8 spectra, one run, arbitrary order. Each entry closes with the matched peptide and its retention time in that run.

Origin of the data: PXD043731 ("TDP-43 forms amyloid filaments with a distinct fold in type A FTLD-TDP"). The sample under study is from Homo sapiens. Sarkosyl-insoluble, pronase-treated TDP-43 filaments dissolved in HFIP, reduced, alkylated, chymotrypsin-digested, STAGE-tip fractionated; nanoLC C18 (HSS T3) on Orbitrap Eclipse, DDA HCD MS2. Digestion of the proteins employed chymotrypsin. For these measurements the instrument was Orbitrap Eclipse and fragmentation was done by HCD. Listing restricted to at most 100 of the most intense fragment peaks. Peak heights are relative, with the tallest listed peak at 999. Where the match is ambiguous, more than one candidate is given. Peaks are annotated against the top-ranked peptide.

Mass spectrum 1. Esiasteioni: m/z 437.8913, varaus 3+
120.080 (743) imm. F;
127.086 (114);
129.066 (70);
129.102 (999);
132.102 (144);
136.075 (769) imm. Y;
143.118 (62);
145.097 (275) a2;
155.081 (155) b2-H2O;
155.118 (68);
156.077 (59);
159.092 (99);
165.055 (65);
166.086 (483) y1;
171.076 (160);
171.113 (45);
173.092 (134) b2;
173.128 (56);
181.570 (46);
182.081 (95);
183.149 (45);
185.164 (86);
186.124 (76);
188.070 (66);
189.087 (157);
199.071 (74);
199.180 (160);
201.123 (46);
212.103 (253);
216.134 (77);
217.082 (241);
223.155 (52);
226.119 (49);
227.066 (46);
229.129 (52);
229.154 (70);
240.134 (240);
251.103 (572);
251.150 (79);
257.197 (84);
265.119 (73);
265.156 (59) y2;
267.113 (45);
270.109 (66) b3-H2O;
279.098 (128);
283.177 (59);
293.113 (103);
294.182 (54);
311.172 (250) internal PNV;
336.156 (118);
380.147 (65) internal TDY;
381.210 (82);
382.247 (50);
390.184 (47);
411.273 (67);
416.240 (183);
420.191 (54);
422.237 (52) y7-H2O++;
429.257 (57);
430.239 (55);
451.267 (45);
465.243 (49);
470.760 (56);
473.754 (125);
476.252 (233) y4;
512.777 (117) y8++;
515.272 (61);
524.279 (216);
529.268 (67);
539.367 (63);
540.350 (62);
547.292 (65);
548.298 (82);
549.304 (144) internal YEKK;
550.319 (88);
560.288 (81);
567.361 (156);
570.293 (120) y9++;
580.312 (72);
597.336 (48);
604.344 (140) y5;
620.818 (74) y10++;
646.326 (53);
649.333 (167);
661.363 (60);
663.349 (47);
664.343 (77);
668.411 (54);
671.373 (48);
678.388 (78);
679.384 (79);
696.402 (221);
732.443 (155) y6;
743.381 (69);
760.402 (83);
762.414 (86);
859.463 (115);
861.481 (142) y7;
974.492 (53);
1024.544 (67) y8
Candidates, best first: {"ATDYEKKPNVF": "almost certain, 99%"}
tR = 33.5 min

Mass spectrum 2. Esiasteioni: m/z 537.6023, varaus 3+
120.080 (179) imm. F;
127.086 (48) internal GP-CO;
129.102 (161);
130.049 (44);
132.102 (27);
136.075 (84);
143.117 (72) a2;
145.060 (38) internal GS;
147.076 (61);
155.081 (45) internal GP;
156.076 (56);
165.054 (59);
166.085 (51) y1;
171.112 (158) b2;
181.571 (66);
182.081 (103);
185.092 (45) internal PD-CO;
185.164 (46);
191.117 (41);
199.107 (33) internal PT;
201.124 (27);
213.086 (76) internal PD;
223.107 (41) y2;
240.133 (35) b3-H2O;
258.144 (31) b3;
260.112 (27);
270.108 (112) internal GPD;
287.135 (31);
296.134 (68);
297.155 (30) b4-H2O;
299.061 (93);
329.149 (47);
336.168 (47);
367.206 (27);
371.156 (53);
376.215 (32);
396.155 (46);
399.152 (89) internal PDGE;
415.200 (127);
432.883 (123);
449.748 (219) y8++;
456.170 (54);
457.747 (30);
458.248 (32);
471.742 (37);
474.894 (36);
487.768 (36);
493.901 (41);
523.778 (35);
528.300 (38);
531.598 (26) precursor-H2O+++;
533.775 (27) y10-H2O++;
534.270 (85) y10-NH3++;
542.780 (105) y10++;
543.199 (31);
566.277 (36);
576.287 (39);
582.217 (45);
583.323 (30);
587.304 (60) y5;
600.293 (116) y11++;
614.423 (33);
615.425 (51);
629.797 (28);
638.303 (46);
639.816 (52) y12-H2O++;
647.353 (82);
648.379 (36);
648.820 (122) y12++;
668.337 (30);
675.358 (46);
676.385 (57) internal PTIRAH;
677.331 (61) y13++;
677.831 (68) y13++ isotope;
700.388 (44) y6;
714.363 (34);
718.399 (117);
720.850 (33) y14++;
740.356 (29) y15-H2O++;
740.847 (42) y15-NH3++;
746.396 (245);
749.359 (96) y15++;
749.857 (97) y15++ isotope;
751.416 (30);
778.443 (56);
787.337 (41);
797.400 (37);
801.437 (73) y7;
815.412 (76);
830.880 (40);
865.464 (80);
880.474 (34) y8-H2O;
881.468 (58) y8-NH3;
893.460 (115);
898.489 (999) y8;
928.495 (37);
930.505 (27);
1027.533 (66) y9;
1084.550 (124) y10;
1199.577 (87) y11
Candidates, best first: {"LGSGPDGEPTIRAHGF": "almost certain, 99%"}
tR = 48.2 min

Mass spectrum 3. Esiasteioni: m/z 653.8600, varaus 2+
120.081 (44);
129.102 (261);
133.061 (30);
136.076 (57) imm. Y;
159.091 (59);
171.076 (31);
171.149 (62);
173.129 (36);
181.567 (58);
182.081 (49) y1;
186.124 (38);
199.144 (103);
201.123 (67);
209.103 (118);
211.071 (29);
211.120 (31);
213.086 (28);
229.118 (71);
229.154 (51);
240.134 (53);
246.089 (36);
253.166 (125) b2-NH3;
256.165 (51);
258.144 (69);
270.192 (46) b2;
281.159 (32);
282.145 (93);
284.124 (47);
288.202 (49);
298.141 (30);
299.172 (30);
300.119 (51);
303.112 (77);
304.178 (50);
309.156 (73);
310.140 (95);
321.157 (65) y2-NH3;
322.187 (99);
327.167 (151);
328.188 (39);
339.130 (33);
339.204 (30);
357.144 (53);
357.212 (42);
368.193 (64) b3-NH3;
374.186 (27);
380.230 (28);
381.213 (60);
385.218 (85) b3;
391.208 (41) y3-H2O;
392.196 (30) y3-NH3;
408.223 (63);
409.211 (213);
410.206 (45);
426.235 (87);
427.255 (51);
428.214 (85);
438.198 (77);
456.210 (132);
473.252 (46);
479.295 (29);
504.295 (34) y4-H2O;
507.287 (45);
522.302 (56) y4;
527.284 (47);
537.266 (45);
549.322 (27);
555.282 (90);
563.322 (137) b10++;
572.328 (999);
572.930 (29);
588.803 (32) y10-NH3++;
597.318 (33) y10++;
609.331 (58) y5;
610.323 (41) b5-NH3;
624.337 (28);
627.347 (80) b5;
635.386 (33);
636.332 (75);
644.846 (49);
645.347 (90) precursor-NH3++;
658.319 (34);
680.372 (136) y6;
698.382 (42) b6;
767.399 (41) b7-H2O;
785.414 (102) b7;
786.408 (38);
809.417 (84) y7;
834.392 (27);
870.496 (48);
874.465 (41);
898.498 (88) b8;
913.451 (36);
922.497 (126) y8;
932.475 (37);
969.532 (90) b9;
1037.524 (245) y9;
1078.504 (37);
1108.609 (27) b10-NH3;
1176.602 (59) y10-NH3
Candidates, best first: {"IRDLEASIARY": "almost certain, 99%"}
tR = 53.7 min

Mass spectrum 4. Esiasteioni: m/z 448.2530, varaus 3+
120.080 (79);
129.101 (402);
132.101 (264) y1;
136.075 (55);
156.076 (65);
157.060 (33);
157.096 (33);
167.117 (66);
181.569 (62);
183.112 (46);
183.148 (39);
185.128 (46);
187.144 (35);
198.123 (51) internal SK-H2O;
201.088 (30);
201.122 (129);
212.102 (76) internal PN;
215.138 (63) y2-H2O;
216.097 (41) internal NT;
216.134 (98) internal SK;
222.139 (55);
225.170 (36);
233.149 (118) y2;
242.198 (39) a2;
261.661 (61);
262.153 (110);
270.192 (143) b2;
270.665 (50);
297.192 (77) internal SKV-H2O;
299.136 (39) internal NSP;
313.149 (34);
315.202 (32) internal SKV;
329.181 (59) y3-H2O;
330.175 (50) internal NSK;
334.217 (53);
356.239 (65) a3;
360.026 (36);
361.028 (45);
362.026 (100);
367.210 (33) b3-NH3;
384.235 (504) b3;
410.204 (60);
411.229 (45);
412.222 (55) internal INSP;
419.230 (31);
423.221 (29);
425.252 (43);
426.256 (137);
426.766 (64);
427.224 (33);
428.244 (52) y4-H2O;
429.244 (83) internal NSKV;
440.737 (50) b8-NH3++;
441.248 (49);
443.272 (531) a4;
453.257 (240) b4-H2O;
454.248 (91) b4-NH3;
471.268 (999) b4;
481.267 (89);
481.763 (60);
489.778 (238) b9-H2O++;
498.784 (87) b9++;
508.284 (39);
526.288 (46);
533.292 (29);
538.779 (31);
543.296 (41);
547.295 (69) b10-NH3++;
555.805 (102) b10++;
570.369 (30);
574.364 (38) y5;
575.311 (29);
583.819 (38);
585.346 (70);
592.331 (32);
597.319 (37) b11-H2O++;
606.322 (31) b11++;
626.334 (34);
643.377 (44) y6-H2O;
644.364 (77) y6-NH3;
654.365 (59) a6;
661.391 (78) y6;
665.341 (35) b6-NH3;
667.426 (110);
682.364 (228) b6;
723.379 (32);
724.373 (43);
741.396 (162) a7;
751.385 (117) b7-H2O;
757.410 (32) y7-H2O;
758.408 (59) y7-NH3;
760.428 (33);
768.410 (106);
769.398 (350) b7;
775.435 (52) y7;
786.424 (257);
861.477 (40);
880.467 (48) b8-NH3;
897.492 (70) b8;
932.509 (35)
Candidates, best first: {"RINSPNSKVNTL": "almost certain, 99%"}
tR = 25.3 min

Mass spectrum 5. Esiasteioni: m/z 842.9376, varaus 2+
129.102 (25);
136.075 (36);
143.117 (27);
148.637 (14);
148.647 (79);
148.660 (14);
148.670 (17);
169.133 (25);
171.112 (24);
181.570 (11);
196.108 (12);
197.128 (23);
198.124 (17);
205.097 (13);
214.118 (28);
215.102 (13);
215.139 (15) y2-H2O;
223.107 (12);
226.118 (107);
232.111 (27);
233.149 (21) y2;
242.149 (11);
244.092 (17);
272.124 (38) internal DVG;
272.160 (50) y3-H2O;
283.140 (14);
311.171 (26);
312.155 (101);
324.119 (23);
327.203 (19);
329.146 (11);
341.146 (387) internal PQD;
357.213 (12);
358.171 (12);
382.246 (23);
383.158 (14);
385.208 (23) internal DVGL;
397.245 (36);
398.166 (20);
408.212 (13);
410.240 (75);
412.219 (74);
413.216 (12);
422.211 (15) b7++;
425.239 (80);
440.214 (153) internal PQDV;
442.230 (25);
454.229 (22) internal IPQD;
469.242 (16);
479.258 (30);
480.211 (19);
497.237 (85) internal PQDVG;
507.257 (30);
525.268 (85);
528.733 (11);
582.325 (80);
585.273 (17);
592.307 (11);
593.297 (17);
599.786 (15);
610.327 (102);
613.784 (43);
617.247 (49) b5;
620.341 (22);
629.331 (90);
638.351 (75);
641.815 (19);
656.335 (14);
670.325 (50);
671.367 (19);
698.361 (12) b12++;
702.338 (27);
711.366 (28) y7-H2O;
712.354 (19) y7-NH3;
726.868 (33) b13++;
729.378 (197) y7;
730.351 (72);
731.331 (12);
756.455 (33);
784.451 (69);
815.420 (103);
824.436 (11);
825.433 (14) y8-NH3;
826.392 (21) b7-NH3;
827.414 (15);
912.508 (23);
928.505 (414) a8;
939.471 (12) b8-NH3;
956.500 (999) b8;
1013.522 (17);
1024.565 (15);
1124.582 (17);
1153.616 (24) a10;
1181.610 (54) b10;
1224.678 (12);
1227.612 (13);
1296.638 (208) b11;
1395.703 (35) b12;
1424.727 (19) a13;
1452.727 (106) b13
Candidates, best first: {"GDQC(+57.02)RIIIPQDVGLT": "almost certain, 99%"}
tR = 80.4 min

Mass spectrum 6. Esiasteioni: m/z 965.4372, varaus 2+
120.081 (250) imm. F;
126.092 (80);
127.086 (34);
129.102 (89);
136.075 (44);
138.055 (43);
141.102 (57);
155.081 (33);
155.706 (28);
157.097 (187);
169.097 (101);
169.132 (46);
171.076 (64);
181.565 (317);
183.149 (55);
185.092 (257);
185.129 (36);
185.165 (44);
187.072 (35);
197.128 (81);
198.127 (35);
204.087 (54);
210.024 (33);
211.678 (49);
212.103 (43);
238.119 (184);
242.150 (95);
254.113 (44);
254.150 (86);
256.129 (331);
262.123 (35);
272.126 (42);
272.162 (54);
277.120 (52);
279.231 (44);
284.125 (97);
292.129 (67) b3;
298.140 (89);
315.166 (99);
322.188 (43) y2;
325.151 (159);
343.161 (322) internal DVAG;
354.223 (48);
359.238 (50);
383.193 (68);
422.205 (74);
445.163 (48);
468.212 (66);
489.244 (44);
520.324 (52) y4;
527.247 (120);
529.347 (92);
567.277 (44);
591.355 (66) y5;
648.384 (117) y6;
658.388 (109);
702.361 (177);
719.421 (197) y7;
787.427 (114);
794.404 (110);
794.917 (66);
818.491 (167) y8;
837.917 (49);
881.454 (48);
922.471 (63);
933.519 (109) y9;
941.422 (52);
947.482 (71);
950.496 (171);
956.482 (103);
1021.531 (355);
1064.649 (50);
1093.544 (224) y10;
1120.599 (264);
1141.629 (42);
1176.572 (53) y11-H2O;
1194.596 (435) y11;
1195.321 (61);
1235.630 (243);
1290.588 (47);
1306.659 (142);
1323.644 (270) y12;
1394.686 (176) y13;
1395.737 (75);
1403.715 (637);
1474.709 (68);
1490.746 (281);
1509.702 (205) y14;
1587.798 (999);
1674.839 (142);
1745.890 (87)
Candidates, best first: {"SGFEDAETC(+57.02)DVAGAVVRF": "almost certain, 99%"}
tR = 93.8 min

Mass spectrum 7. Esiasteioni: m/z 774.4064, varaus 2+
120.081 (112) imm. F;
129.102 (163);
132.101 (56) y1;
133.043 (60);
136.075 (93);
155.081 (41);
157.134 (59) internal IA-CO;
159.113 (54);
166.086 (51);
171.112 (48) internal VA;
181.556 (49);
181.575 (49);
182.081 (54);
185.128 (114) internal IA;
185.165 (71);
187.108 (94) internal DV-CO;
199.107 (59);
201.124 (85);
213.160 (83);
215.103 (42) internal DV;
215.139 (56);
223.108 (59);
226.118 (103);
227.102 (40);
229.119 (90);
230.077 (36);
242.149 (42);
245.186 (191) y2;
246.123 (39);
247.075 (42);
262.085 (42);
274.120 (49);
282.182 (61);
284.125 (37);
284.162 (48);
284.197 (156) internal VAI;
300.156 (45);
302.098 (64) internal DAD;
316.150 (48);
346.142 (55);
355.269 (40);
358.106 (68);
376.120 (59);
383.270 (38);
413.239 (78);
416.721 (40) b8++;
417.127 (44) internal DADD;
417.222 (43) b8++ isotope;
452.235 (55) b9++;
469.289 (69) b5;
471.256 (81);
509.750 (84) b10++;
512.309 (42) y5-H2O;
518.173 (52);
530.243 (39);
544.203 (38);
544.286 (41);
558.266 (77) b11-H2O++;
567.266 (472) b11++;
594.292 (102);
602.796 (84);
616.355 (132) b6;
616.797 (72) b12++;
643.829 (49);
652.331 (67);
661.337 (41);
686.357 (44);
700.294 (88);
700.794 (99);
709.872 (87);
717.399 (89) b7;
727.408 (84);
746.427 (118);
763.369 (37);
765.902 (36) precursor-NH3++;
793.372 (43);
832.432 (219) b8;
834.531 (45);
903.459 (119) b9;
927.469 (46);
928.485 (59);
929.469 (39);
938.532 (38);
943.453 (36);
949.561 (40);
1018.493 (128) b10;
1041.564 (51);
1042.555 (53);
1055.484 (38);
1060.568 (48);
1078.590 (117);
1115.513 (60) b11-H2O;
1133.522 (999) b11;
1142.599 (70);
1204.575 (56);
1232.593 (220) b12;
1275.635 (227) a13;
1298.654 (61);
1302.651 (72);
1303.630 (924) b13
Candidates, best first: {"AGRIAFTDADDVAIL": "almost certain, 99%"}
tR = 95.5 min

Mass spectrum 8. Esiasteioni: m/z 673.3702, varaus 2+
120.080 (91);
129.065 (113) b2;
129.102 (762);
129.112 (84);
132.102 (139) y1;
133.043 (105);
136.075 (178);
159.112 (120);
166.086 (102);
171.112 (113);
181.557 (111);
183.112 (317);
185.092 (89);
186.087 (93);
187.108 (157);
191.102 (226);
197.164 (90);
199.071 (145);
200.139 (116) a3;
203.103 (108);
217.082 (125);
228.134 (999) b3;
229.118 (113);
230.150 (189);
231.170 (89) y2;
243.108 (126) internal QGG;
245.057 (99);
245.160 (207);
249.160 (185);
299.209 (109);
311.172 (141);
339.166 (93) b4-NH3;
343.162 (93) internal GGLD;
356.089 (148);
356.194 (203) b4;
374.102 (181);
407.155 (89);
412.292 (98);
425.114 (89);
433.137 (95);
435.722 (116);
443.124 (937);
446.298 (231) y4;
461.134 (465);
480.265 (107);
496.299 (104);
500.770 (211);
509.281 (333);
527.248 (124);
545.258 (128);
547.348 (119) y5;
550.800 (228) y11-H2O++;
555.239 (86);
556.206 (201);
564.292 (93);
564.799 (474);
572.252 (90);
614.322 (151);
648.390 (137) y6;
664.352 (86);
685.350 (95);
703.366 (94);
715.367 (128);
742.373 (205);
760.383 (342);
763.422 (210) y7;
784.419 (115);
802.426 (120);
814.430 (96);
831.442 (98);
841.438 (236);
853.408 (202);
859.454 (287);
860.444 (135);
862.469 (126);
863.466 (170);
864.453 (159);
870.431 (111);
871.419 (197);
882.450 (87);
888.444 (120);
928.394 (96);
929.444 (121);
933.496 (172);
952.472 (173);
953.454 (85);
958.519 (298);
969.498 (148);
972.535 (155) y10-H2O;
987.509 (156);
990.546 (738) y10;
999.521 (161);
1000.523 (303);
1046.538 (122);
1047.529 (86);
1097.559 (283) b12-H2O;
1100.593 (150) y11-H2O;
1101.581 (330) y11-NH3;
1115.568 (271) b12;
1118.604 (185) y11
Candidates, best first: {"GAVQGGLDTTKSVL": "almost certain, 99%"}
tR = 54.7 min